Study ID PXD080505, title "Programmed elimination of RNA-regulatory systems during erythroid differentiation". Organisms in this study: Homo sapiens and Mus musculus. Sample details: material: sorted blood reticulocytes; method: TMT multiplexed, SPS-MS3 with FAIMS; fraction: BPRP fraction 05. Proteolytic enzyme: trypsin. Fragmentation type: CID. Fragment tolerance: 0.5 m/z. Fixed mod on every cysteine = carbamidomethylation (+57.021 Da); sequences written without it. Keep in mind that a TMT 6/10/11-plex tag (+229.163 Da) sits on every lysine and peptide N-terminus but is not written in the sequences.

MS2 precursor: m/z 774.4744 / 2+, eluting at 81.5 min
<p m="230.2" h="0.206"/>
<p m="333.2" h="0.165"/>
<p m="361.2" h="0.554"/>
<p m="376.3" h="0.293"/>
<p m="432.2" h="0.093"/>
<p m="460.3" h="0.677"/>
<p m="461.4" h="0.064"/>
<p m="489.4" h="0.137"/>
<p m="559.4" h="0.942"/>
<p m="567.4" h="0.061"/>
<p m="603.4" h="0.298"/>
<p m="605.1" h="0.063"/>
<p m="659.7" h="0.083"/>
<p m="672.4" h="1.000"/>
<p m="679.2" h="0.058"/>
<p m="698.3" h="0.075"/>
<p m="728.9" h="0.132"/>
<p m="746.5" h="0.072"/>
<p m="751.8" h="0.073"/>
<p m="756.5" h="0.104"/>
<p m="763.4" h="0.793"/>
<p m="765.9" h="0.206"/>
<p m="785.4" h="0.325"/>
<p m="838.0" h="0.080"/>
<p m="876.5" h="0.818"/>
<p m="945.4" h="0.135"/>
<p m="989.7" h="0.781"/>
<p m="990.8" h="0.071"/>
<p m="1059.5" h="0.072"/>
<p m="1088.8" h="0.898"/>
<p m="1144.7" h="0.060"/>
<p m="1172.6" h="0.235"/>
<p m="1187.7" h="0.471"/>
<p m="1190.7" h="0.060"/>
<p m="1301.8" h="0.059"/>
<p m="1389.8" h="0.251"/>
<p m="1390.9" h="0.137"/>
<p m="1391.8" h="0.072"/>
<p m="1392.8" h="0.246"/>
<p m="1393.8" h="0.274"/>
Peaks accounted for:
ion	m/z
y1	376.3
y2	489.4
y3	603.4
y4	763.4
y5	876.5
y6	989.7
y7	1088.8
y8	1187.7
b1	361.2
b2	460.3
b3	559.4
b4	672.4
b5	785.4
b6	945.4
b7	1059.5
b8	1172.6
y4-NH3	746.5
a1	333.2
a2	432.2
a8	1144.7
b2 13C	461.4
y6 13C	990.8
Peptide call: MVVLLCNLK
Est. probability: 99%
Modified residues: only the fixed ones; Molecular formula: C64[13C]8H128N14[15N]2O16S2; Calculated mass: 1546.9345 Da; Precursor error: -0.1 ppm; Matched intensity: 80%; Backbone bonds with an ion: 8 of 8; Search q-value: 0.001; Protein's organism: Mus musculus; Order taken from the database: none